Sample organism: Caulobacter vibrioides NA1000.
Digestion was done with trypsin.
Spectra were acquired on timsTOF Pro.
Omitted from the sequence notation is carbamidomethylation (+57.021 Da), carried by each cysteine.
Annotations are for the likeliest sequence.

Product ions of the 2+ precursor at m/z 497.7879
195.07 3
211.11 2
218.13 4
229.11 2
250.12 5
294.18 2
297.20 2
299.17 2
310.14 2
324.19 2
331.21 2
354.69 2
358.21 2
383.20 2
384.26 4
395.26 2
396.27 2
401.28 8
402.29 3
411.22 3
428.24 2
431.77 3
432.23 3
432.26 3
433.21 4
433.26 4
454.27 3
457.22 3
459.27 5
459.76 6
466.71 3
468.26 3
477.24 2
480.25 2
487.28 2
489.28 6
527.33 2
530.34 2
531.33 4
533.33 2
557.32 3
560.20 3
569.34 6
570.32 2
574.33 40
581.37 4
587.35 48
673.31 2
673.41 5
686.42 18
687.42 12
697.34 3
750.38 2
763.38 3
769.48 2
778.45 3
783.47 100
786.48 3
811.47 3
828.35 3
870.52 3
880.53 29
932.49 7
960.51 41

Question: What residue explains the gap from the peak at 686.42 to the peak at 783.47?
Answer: The difference is 97.05, which corresponds to proline (P), residue mass 97.05.

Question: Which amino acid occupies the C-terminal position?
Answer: Arginine [R].

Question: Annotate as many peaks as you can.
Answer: 401.28 [y3 +LLR], 530.34 [y4 +E], 587.35 [y5 +G], 294.18 [y5^2], 686.42 [y6 +V], 783.47 [y7 +P], 880.53 [y8 +P], 384.26 [y3-NH3], 569.34 [y5-H2O], 570.32 [y5-NH3], 431.77 [y8-H2O^2], 432.26 [y8-NH3^2], 195.07 [b2-NH3], 489.28 [precursor-NH3^2]

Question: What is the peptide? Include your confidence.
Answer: NPPVGELLR [very strong]